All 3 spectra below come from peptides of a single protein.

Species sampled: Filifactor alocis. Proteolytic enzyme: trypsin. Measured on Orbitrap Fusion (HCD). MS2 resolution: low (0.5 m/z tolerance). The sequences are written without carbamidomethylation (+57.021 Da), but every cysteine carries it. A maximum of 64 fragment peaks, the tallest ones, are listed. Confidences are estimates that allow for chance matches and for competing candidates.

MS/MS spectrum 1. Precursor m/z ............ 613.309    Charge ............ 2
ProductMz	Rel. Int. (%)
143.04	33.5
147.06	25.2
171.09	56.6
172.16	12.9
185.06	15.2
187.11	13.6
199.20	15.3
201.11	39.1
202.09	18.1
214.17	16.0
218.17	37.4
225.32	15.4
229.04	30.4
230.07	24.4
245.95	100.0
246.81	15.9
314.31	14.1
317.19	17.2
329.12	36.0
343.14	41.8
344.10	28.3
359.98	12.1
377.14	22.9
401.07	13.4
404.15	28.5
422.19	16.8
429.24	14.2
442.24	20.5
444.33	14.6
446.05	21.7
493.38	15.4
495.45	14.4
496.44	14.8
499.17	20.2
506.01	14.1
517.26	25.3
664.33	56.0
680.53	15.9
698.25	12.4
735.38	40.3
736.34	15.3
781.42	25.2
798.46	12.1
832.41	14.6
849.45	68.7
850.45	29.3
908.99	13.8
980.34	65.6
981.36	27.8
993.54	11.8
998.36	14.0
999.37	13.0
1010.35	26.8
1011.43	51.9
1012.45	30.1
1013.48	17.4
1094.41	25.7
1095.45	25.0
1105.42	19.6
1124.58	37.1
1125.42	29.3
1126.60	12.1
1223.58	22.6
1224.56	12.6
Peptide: MNMNAFLSVAK
Assignment confidence: almost certain
Ions assigned:
  245.95 b2
  849.45 y8
  980.34 y9
  664.33 y6
  735.38 y7
  218.17 y2
  229.04 b2-NH3
  850.45 y8 13C
  404.15 y4
  981.36 y9 13C
  1094.41 y10
  517.26 y5
  147.06 y1
  377.14 b3
  317.19 y3
  736.34 y7 13C
  832.41 y8-NH3
  359.98 b3-NH3

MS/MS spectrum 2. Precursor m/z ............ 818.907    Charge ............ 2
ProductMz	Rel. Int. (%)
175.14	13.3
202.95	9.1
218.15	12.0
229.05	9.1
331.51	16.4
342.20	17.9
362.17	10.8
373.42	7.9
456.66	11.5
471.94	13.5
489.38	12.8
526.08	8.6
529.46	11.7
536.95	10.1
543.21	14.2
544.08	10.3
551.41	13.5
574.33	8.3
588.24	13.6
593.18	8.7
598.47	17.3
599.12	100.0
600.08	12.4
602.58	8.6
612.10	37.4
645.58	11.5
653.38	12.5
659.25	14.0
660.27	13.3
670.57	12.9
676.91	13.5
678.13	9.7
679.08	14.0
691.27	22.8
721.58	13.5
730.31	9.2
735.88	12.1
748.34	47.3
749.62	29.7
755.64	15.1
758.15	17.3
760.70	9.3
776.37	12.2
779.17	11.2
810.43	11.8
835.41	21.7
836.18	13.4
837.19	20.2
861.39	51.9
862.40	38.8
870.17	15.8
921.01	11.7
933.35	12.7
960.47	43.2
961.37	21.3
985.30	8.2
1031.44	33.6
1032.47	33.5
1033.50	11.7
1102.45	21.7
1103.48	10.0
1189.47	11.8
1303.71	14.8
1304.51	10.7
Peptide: SDMGGSAAVIGAMSAIAK
Assignment confidence: almost certain
Ions assigned:
  861.39 y9
  748.34 y8
  960.47 y10
  1031.44 y11
  691.27 y7
  1102.45 y12
  961.37 y10 13C
  758.15 b9-H2O
  1303.71 y15
  659.25 b8-H2O
  588.24 b7-H2O
  175.14 a2
  489.38 y5
  776.37 b9
  218.15 y2
  1189.47 y13
  1103.48 y12 13C
  730.31 y8-H2O
  202.95 b2

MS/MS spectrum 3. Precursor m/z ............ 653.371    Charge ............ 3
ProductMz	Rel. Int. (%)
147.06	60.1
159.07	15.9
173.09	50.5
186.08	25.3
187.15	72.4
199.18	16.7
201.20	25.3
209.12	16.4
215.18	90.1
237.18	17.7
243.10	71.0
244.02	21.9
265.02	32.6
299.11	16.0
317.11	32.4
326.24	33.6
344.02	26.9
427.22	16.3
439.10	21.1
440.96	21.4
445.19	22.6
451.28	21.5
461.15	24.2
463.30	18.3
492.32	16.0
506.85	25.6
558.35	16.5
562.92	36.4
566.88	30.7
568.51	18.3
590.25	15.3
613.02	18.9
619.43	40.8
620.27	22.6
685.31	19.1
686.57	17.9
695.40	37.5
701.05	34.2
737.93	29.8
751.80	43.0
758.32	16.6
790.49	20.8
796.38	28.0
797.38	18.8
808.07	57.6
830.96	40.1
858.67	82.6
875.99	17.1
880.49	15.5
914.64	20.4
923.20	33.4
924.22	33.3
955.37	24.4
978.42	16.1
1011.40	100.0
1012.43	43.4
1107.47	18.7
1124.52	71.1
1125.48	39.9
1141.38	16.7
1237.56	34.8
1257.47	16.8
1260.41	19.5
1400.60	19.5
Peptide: IETLTYILSQTHIQAVK
Assignment confidence: almost certain
Ions assigned:
  1011.40 y9
  215.18 a2
  858.67 y15(2+)
  1124.52 y10
  243.10 b2
  147.06 y1
  808.07 y14(2+)
  1012.43 y9 13C
  751.80 y13(2+)
  619.43 y11(2+)
  1125.48 y10 13C
  695.40 y6
  562.92 y10(2+)
  1237.56 y11
  701.05 y12(2+) or b12(2+)
  923.20 y16(2+)
  317.11 y3
  796.38 y7
  344.02 b3
  445.19 y4
  439.10 b4-H2O
  1400.60 b12 or y12
  1107.47 y10-NH3
  558.35 y5 or b5
  427.22 y4-H2O
  299.11 y3-H2O
  159.07 y3(2+)

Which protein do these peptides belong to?
Probable cytosol aminopeptidase (pepA, D6GTC0).

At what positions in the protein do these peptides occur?
IETLTYILSQTHIQAVK (145-161), MNMNAFLSVAK (215-225), SDMGGSAAVIGAMSAIAK (275-292).

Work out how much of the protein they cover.
46 of 486 residues covered (9%).